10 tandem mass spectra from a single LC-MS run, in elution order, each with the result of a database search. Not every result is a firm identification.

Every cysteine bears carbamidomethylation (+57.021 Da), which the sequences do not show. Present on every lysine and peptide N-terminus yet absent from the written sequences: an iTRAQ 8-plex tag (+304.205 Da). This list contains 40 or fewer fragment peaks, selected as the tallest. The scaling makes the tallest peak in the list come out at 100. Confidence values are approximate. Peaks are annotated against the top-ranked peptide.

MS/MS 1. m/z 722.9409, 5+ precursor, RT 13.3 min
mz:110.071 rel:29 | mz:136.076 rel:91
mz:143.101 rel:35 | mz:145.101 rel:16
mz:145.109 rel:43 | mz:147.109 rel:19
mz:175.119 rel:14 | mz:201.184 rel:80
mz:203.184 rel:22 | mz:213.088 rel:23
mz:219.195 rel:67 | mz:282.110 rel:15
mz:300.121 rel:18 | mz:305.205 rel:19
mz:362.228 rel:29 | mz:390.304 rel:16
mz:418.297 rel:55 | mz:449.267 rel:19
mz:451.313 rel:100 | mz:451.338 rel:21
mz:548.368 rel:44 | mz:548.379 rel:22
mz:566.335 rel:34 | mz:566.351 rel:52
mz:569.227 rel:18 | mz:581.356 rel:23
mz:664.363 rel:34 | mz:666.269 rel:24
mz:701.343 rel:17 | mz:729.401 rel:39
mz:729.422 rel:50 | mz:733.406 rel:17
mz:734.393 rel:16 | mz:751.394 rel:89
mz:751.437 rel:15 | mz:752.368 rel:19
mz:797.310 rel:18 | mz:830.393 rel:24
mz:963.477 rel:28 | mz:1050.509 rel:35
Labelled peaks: 451.31 -> y1 +K, 548.37 -> y2 +P, 418.30 -> b1 +L, 581.36 -> b2 +Y, 390.30 -> a1, 110.07 -> imm H, 136.08 -> imm Y
Candidate peptides: {"LYQGGGGGGGEDAPMGGAHDMPAGGSSDSGAGPK": "60%"}

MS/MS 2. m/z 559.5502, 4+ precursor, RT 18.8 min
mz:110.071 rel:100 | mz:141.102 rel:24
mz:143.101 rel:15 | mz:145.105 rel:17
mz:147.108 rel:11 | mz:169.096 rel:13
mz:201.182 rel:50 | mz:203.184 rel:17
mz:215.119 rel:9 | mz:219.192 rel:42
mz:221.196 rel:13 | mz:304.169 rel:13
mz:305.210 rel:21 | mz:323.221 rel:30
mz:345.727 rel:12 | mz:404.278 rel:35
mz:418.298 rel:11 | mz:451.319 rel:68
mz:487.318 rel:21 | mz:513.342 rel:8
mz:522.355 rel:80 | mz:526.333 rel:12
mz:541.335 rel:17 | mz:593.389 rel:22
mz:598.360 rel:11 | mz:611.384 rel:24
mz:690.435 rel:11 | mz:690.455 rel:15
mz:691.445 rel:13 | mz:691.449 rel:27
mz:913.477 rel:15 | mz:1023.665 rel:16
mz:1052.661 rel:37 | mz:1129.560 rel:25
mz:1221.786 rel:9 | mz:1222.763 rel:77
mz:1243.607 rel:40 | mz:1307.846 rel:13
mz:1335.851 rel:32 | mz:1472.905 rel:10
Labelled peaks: 451.32 -> y1 +K, 522.36 -> y2 +A, 404.28 -> b1 +V, 541.34 -> b2 +H, 598.36 -> b3 +G, 913.48 -> b5 +WE, 1129.56 -> b7 +TD, 1243.61 -> b8 +N, 513.34 -> a2, 110.07 -> imm H, 305.21 -> intact tag
Candidate peptides: {"VHGWETDNVEEIAK": "99%"}
Modified residues: only the fixed ones
Molecular formula: C85[13C]14H155N25[15N]2O31
Precursor mass error: -3.4 ppm
Bonds covered: 8 of 13
Species: Arachis hypogaea

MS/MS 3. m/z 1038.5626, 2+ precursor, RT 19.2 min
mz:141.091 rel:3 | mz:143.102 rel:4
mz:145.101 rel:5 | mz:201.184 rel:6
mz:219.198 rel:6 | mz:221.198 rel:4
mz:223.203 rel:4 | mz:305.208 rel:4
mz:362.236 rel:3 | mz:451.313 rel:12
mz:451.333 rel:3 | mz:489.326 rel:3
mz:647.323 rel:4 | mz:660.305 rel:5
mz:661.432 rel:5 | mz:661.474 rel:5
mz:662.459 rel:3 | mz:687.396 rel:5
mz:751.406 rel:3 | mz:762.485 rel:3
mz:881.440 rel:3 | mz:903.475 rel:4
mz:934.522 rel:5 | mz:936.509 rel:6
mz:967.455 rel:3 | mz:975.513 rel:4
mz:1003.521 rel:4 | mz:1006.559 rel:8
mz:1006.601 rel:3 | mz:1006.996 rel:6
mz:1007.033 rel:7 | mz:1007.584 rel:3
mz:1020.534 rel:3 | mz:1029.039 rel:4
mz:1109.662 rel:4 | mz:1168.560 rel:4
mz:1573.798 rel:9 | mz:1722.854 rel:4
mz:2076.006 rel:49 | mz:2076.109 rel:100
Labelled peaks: 451.31 -> y1 +K, 1109.66 -> y7, 751.41 -> b4, 967.46 -> b6 +TD, 687.40 -> b4-CH4SO, 903.48 -> b6-CH4SO, 1006.56 -> precursor-CH4SO(2+), 2076.11 -> precursor
Candidate peptides: {"M[Oxidation]EVATDEAFTPIK": "90%"}
Modified residues: oxidation on M1
Molecular formula: C78[13C]14H150N20[15N]2O29S
Precursor mass error: +1.7 ppm
Bonds covered: 3 of 12

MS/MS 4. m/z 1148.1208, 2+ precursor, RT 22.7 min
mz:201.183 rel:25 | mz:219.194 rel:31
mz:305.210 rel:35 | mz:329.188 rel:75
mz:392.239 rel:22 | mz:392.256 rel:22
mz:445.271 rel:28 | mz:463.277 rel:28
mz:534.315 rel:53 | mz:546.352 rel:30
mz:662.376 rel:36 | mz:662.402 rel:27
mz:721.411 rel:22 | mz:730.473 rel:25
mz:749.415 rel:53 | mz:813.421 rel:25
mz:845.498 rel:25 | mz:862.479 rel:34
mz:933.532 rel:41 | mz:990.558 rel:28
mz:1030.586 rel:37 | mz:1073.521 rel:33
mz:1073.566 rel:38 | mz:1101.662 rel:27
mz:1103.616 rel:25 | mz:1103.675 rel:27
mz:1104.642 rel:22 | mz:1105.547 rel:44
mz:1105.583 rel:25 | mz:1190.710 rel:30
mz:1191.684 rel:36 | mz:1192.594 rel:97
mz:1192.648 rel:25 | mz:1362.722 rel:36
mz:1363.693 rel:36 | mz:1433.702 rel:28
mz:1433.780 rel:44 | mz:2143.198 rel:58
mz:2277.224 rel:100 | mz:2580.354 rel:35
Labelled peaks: 329.19 -> y3 +PGR, 1105.55 -> y10, 1192.59 -> y11 +S, 1362.72 -> y13 +GI, 1433.70 -> y14 +A, 392.24 -> b1 +S, 463.28 -> b2 +A, 534.32 -> b3 +A, 662.38 -> b4 +Q, 749.42 -> b5 +S, 862.48 -> b6 +I, 933.53 -> b7 +A, 990.56 -> b8 +G, 1103.62 -> b9 +I, 445.27 -> b2-H2O, 721.41 -> a5, 305.21 -> intact tag
Candidate peptides: {"SAAQSIAGISPTYSQSLPGR": "99%"}
Modified residues: only the fixed ones
Molecular formula: C92[13C]7H163N28[15N]O33
Precursor mass error: +4.2 ppm
Bonds covered: 11 of 19
Species: Arachis hypogaea

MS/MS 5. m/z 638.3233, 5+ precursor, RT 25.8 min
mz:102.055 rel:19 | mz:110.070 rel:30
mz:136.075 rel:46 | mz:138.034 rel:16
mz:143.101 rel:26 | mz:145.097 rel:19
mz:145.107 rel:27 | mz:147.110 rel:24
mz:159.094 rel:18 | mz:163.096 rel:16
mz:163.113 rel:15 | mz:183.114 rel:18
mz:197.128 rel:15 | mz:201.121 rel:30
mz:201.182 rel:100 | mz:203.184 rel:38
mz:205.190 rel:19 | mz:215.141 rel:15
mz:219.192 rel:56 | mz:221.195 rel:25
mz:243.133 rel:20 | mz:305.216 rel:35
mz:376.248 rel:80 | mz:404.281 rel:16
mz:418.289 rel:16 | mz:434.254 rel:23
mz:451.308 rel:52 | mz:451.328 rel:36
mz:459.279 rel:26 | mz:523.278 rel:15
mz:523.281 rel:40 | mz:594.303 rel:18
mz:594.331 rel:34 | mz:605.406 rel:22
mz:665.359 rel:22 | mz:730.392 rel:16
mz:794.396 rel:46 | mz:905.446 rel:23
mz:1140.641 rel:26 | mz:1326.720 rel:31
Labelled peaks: 1140.64 -> y7, 1326.72 -> y9 +GE, 376.25 -> b1 +A, 523.28 -> b2 +M[Oxidation], 594.33 -> b3 +A, 665.36 -> b4 +A, 794.40 -> b5 +E, 102.06 -> imm E
Candidate peptides: {"AM[Oxidation]AAEIEVVDGPNDEGEMFTRPGK": "90%"}
Modified residues: oxidation on M2
Molecular formula: C122[13C]14H219N35[15N]2O46S2
Precursor mass error: +0.5 ppm
Bonds covered: 7 of 23

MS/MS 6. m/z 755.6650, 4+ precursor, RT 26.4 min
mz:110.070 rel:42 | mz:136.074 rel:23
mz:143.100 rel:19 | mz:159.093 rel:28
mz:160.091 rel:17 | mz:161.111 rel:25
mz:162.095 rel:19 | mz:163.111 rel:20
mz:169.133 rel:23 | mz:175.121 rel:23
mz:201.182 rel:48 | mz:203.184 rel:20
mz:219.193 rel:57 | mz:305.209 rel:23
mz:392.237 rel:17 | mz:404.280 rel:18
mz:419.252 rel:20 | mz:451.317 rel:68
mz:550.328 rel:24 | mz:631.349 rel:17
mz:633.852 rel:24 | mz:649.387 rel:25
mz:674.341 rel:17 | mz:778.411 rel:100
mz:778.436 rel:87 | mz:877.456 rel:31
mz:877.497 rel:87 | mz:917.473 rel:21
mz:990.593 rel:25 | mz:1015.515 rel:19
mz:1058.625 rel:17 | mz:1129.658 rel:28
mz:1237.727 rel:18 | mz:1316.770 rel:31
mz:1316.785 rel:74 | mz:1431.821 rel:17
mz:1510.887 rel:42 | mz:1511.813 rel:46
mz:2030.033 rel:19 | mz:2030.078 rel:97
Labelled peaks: 175.12 -> y1 +R, 674.34 -> y5, 1316.79 -> y8 +PKI, 1431.82 -> y9 +D, 917.47 -> y13(2+), 2030.08 -> y15 +PV, 550.33 -> b3 +SAS, 649.39 -> b4 +V, 778.44 -> b5 +E, 877.50 -> b6 +V, 990.59 -> b7 +I
Candidate peptides: {"SASVEVIPVSAEDDPKIEEQLR": "90%"}
Modified residues: only the fixed ones
Molecular formula: C117[13C]14H219N33[15N]2O45
Precursor mass error: -0.9 ppm
Bonds covered: 10 of 21

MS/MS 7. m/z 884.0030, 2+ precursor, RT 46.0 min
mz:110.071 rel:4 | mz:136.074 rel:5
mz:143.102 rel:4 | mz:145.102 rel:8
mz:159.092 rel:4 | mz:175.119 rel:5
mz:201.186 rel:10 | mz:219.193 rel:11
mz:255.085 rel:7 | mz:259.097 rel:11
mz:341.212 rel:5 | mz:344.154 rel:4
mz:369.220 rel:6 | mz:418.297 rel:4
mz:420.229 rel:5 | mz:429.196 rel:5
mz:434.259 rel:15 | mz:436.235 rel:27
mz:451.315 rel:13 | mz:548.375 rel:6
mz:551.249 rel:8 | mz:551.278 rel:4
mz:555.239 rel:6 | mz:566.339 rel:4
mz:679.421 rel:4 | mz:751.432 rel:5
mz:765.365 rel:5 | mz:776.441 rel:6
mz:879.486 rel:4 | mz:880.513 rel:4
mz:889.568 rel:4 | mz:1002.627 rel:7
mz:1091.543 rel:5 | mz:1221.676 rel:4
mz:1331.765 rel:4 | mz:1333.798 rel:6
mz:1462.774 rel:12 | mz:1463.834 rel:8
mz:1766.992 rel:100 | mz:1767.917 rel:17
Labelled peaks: 175.12 -> y1 +R, 436.24 -> y3 +NF, 551.25 -> y4 +D, 434.26 -> b1 +E, 776.44 -> b4 +ITQ, 1002.63 -> b6 +LL, 1331.77 -> b9 +TLD, 1766.99 -> precursor
Candidate peptides: {"EITQLLTLDNFR": "99%"}
Modified residues: only the fixed ones
Molecular formula: C72[13C]7H131N20[15N]O24
Precursor mass error: +1.9 ppm
Bonds covered: 6 of 11

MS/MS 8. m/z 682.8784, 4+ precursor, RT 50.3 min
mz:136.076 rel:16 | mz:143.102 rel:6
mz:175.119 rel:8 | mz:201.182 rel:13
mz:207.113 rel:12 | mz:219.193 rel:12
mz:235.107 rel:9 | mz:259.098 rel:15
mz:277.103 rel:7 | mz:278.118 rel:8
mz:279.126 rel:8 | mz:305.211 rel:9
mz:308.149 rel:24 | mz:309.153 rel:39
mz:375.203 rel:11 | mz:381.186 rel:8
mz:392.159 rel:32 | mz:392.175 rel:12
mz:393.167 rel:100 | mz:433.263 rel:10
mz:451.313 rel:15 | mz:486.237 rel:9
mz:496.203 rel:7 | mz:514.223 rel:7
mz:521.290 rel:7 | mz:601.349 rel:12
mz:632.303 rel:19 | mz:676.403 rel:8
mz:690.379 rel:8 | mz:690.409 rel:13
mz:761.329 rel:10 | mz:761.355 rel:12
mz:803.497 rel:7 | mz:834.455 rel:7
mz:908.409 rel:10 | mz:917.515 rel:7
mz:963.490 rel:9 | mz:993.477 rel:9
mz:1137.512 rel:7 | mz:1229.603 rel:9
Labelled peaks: 175.12 -> y1 +R, 601.35 -> y5, 1229.60 -> y11, 963.49 -> y18(2+), 690.41 -> b4, 803.50 -> b5 +L, 305.21 -> intact tag
Candidate peptides: {"NSIALEQALAAIPSIDSEAVQQR": "60%"}

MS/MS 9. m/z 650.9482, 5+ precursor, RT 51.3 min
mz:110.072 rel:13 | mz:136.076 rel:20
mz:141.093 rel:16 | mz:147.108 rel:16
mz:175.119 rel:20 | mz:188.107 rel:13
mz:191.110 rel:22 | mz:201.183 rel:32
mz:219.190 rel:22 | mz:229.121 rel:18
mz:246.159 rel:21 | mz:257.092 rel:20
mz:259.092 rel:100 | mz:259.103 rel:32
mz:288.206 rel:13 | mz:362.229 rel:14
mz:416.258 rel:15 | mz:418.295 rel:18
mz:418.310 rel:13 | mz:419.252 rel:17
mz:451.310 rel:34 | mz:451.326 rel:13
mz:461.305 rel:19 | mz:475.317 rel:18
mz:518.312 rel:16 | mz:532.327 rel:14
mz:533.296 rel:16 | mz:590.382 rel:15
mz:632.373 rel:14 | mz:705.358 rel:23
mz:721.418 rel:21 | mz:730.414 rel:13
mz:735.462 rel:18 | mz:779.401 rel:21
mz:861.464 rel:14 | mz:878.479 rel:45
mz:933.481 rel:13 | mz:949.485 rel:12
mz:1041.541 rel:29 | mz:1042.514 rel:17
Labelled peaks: 451.33 -> y1 +K, 730.41 -> y14(3+), 362.23 -> b1 +G, 461.31 -> b2 +V, 705.36 -> b4 +ED, 933.48 -> b6 +ID
Candidate peptides: {"GVEDIDEEFNDLIAASEESKK": "90%"}
Modified residues: only the fixed ones
Molecular formula: C120[13C]21H228N33[15N]3O50
Precursor mass error: +0.8 ppm
Bonds covered: 6 of 20

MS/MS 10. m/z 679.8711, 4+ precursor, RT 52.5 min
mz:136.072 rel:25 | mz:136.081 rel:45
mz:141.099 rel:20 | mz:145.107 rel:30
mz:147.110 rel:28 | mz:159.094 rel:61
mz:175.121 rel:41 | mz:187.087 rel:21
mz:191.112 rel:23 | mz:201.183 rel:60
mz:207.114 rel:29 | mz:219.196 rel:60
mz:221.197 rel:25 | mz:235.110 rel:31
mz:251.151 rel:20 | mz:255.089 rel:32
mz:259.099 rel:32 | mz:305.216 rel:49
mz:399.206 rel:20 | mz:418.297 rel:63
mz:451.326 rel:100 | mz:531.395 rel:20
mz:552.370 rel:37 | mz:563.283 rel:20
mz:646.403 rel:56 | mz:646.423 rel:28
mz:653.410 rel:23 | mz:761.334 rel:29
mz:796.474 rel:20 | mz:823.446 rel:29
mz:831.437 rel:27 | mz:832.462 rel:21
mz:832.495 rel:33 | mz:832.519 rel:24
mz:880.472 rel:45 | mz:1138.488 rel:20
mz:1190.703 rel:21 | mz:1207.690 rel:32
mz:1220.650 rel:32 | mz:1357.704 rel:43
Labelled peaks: 451.33 -> y1 +K, 552.37 -> y2 +T, 653.41 -> y3 +T, 418.30 -> b1 +I, 646.40 -> b3 +ID, 832.50 -> b4 +W, 159.09 -> imm W, 305.22 -> intact tag
Candidate peptides: {"IIDWINATNGTAGAFDVTTK": "90%"}
Modified residues: only the fixed ones
Molecular formula: C108[13C]14H194N30[15N]2O37
Precursor mass error: -5.2 ppm
Bonds covered: 6 of 19
Species: Arachis hypogaea

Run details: Species of origin: Arachis hypogaea. Proteomic identification and quantitation of peanut shells under different treatment conditions. Samples were iTRAQ-labelled, pooled into two multiplexed sets, and each set was separated into high-pH reversed-phase fractions analysed by LC-MS/MS. Conditions of this sample: run type: fraction series; material: shell; extract: high-pH reversed-phase peptide fraction; itraq channels: mixed treatment conditions. Proteins were subjected to digestion with trypsin. The peptides were measured on TripleTOF 5600.